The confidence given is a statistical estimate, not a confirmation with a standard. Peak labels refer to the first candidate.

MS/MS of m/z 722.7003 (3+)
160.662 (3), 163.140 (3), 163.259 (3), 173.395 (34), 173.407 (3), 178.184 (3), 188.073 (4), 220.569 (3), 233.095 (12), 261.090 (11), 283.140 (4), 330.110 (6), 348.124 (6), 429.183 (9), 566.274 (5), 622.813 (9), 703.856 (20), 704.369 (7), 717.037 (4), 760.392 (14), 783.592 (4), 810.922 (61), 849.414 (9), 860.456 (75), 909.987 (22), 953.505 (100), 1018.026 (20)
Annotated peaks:
703.856,y12++
810.922,y14++
860.456,y15++
909.987,y16++
953.505,y17++
1018.026,y18++
261.090,b2
348.124,b3
760.392,b7
330.110,b3-H2O
429.183,b4-H2O
233.095,a2
Top hit: MESVVTIAEVANYDRELAR - fairly confident
Modifications: none
Precursor mass error: +0.2 ppm
Share of listed intensity explained: 78%
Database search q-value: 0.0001
Protein: ADP-dependent (S)-NAD(P)H-hydrate dehydratase (nnr, A0A0D8FWW0)
Protein positions: 1-19
Taxon: Ferrimicrobium acidiphilum
Measured neutral mass: 2165.079 Da
Order not shown by the fragments: T6-I7, A8-R19

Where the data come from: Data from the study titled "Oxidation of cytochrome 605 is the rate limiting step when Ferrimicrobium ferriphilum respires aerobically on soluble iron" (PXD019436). In terms of species, the sample is from Ferrimicrobium acidiphilum DSM 19497. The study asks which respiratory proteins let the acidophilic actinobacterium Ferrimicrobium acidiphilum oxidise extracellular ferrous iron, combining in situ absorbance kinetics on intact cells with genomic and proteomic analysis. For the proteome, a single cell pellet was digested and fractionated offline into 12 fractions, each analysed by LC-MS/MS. Cells lysed in 1% SDS with sonication, reduced with TCEP, alkylated with iodoacetamide, chloroform-methanol precipitated, trypsin digested, SepPak cleaned, basic reverse phase fractionated into 12 fractions; nano C18 LC on Orbitrap Fusion, DDA HCD. Sample conditions: run type: fraction series; strain: DSM 19497; material: cells; fraction: basic reverse phase fraction 09. Digestion: trypsin. MS2 spectra: HCD, acquired on Orbitrap Fusion.